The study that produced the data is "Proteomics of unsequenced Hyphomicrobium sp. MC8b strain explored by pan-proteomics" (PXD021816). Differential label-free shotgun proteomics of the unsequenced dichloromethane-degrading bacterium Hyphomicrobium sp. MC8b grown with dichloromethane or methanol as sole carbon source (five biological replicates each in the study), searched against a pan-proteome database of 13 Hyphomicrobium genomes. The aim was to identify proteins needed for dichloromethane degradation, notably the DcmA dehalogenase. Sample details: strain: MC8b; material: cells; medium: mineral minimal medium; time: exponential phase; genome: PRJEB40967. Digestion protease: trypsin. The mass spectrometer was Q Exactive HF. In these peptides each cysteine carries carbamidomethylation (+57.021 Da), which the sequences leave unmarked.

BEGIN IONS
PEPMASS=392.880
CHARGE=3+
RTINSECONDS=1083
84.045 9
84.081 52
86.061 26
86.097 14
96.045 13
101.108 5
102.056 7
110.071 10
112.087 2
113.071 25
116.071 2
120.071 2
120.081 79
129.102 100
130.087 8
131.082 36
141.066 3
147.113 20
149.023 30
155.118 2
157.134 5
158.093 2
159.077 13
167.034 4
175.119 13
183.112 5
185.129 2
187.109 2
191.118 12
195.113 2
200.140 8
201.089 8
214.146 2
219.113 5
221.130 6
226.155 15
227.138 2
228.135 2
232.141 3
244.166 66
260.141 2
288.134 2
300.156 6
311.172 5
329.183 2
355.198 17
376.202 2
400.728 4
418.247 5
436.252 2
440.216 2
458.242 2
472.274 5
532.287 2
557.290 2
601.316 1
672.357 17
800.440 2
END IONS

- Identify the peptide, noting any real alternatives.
  GTFAKAEVEPK (near certain)

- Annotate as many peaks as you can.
  147.113 -> y1 | 244.166 -> y2 | 187.109 -> y3²⁺ | 472.274 -> y4 | 601.316 -> y5 | 672.357 -> y6 | 800.440 -> y7 | 400.728 -> y7²⁺ | 436.252 -> y8²⁺ | 159.077 -> b2 | 129.102 -> y1-H2O | 130.087 -> y1-NH3 | 226.155 -> y2-H2O | 227.138 -> y2-NH3 | 355.198 -> y3-H2O | 141.066 -> b2-H2O | 288.134 -> b3-H2O | 131.082 -> a2 | 300.156 -> int(AEV) | 311.172 -> int(KAE-H2O) | 329.183 -> int(KAE) | 418.247 -> int(FAKA) | 84.045 -> imm E-H2O | 84.081 -> imm K-NH3 | 101.108 -> imm K | 102.056 -> imm E | 120.081 -> imm F